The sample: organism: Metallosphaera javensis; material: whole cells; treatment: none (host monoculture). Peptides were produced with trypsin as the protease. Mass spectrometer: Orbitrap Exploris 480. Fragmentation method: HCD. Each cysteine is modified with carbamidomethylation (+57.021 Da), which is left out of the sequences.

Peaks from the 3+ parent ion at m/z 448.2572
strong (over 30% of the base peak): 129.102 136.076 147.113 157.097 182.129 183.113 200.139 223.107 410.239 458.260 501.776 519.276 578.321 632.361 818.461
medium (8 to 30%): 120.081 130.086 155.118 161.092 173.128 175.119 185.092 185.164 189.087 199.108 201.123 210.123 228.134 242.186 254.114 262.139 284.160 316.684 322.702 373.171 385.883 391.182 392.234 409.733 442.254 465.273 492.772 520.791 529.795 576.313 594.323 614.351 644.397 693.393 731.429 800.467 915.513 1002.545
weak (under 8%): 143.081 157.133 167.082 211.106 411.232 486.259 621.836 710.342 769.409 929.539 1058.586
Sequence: QVISPSVLKEDK (confident, 99%)
Elemental formula: C59H103N15O20; Theoretical neutral mass: 1341.7504 Da; Backbone bonds with an ion: 10 of 11; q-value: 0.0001; Observed mass: 1341.750 Da; Stretches of unproven order: Q1-V2
What each peak is:
| m/z | ion |
|---|---|
| 129.102 | y1-H2O |
| 130.086 | y1-NH3 |
| 147.113 | y1 |
| 157.097 | internal SP-CO |
| 167.082 | internal SP-H2O |
| 173.128 | internal IS-CO |
| 183.113 | internal IS-H2O |
| 185.092 | internal SP |
| 200.139 | a2 |
| 201.123 | internal IS |
| 210.123 | b2-H2O |
| 211.106 | b2-NH3 |
| 228.134 | b2 |
| 242.186 | internal LK |
| 262.139 | y2 |
| 284.160 | internal PSV |
| 316.684 | y5^2 |
| 373.171 | y3-H2O |
| 391.182 | y3 |
| 409.733 | y7^2 |
| 410.239 | b4-H2O |
| 442.254 | parent-H2O^3 |
| 458.260 | y8^2 |
| 492.772 | y9-H2O^2 |
| 501.776 | y9^2 |
| 519.276 | y4 |
| 594.323 | b6-H2O |
| 614.351 | y5-H2O |
| 632.361 | y5 |
| 693.393 | b7-H2O |
| 731.429 | y6 |
| 818.461 | y7 |
| 915.513 | y8 |
| 1002.545 | y9 |